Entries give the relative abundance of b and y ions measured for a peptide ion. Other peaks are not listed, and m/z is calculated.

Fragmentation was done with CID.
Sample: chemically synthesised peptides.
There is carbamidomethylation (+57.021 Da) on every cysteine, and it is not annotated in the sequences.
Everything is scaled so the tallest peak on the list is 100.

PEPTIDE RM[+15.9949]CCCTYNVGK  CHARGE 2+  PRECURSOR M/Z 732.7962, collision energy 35
1261.458   100 <b9>
1048.347   73 <b7>
631.233   69 <b9(2+)>
1162.390   57 <b8>
581.698   35 <b8(2+)>
1318.479   35 <b10>
303.203   33 <y3>
885.283   29 <b6>
417.246   27 <y4>
681.357   24 <y6>
524.677   14 <b7(2+)>
580.309   14 <y5>
784.236   14 <b5>
654.746   10 <y10(2+)>
659.743   10 <b10(2+)>
1161.449   8 <y9>
624.205   6 <b4>
841.387   6 <y7>
304.144   4 <b2>
464.174   4 <b3>
1001.418   4 <y8>
1308.484   4 <y10>

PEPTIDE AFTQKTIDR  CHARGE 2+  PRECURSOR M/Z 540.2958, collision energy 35
431.243   100 <y7(2+)>
504.278   97 <y4>
632.373   69 <y5>
861.479   45 <y7>
760.431   32 <y6>
905.473   28 <b8>
403.230   22 <y3>
175.119   21 <y1>
677.362   15 <b6>
219.113   12 <b2>
320.160   11 <b3>
448.219   9 <b4>
576.314   8 <b5>
290.146   7 <y2>
380.719   4 <y6(2+)>
395.727   4 <b7(2+)>
453.240   4 <b8(2+)>
790.446   4 <b7>
288.661   3 <b5(2+)>
252.642   2 <y4(2+)>
316.690   2 <y5(2+)>
339.184   2 <b6(2+)>

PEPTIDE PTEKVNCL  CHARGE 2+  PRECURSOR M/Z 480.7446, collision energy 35
762.381   100 <y6>
415.197   81 <b7(2+)>
863.429   74 <y7>
406.175   71 <y3>
292.133   34 <y2>
669.357   34 <b6>
199.108   28 <b2>
555.314   25 <b5>
633.339   24 <y5>
335.182   21 <b6(2+)>
456.245   21 <b4>
829.387   17 <b7>
328.150   11 <b3>
505.244   7 <y4>
432.218   6 <y7(2+)>
228.626   1 <b4(2+)>

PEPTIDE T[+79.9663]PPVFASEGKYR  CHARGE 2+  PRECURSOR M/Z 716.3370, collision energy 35
625.830   100 <y11(2+)>
622.264   13 <b5>
577.304   9 <y10(2+)>
528.777   6 <y9(2+)>
652.341   3 <y5>
523.299   2 <y4>
810.410   2 <y7>
957.479   2 <y8>
1056.547   2 <y9>
338.182   1 <y2>
693.301   1 <b6>
739.373   1 <y6>
1153.600   1 <y10>

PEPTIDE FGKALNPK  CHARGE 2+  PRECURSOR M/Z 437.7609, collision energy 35
542.330   100 <y5>
335.716   59 <y6(2+)>
364.708   56 <b7(2+)>
244.166   37 <y2>
471.293   36 <y4>
631.356   31 <b6>
404.229   26 <b4>
727.446   19 <y7>
358.208   17 <y3>
670.425   17 <y6>
333.192   14 <b3>
517.313   13 <b5>
728.409   13 <b7>
147.113   8 <y1>
205.097   7 <b2>
316.182   2 <b6(2+)>

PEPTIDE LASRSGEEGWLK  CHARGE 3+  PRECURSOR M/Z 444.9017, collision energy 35
574.788   100 <y10(2+)>
610.307   50 <y11(2+)>
503.298   15 <y4>
185.128   12 <b2>
632.340   4 <y5>
351.182   2 <b7(2+)>
415.704   2 <b8(2+)>
531.272   2 <y9(2+)>
260.197   1 <y2>
701.358   1 <b7>

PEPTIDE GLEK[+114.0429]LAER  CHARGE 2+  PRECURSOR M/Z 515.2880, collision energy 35
486.777   100 <y7(2+)>
375.199   42 <y3>
488.283   40 <y4>
430.235   36 <y6(2+)>
730.421   33 <y5>
655.377   31 <b5>
304.162   30 <y2>
542.293   21 <b4>
855.457   21 <b7>
175.119   20 <y1>
726.414   20 <b6>
859.463   14 <y6>
300.155   8 <b3>
171.113   6 <b2>
428.232   6 <b7(2+)>
365.714   4 <y5(2+)>
244.645   2 <y4(2+)>
328.192   2 <b5(2+)>

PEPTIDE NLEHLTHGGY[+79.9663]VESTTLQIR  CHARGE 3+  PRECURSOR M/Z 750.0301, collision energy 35
715.809   100 <b12(2+)>
601.753   90 <b10(2+)>
818.473   77 <y7>
731.441   76 <y6>
947.516   76 <y8>
651.287   68 <b11(2+)>
946.457   43 <y16(2+)>
630.393   40 <y5>
529.346   36 <y4>
980.944   35 <b17(2+)>
1010.978   31 <y17(2+)>
416.262   23 <y3>
1037.486   23 <b18(2+)>
1046.584   22 <y9>
860.372   21 <b15(2+)>
902.448   20 <b8>
708.367   19 <b6>
877.927   19 <y15(2+)>
770.861   15 <y13(2+)>
759.325   12 <b13(2+)>
916.914   12 <b16(2+)>
607.320   11 <b5>
702.332   11 <y12(2+)>
809.849   11 <b14(2+)>
821.385   11 <y14(2+)>
288.203   10 <y2>
357.177   10 <b3>
409.740   10 <y7(2+)>
480.238   10 <b9(2+)>
959.469   10 <b9>
845.426   8 <b7>
1202.499   7 <b10>
645.310   6 <y10(2+)>
366.224   5 <y6(2+)>
523.796   5 <y9(2+)>
1301.567   5 <b11>
423.217   4 <b7(2+)>
1067.520   4 <y18(2+)>
474.261   3 <y8(2+)>
494.236   3 <b4>
228.134   2 <b2>
265.176   2 <y4(2+)>
304.164   2 <b5(2+)>
451.728   2 <b8(2+)>
1289.614   2 <y10>
1346.635   2 <y11>
1403.657   2 <y12>
247.622   1 <b4(2+)>
1430.610   1 <b12>

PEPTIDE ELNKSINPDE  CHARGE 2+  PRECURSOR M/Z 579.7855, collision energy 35
360.140   100 <y3>
799.431   56 <b7>
474.183   41 <y4>
685.388   20 <b6>
506.259   11 <b9(2+)>
916.437   11 <y8>
485.272   10 <b4>
674.299   8 <y6>
263.087   6 <y2>
572.304   6 <b5>
515.264   5 <y9(2+)>
802.394   5 <y7>
1011.511   5 <b9>
243.134   4 <b2>
458.722   4 <y8(2+)>
343.198   3 <b6(2+)>
448.745   3 <b8(2+)>
357.177   2 <b3>
400.219   1 <b7(2+)>